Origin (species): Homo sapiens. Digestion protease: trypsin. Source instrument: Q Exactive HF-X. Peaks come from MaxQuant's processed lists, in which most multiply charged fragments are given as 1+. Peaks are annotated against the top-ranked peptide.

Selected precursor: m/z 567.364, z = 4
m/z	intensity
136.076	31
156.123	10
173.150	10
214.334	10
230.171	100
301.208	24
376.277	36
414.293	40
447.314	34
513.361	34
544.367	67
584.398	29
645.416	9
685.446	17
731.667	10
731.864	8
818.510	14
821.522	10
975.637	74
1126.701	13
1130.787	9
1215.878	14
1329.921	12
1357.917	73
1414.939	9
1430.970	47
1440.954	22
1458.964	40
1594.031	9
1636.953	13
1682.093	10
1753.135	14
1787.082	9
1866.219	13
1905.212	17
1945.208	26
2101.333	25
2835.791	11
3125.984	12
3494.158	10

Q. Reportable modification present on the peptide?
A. Yes - a TMT 6/10/11-plex tag on the N-terminus, a TMT 6/10/11-plex tag on K1, a TMT 6/10/11-plex tag on K2 and a TMT 6/10/11-plex tag on K12.

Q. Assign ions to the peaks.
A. 376.277 is y1+ +K[+229.1629], 447.314 is y2+ +A, 544.367 is y3+ +P, 645.416 is y4+ +T, 1130.787 is b4+, 1357.917 is b6+ +LN, 1458.964 is b7+ +T, 1440.954 is b7-H2O+, 1329.921 is a6+, 1430.970 is a7+, 136.076 is Y immonium, 230.171 is tag ion

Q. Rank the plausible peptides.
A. [+229.1629]-K[+229.1629]K[+229.1629]VSLNTYTPAK[+229.1629]
ID confidence: high
Next best: none found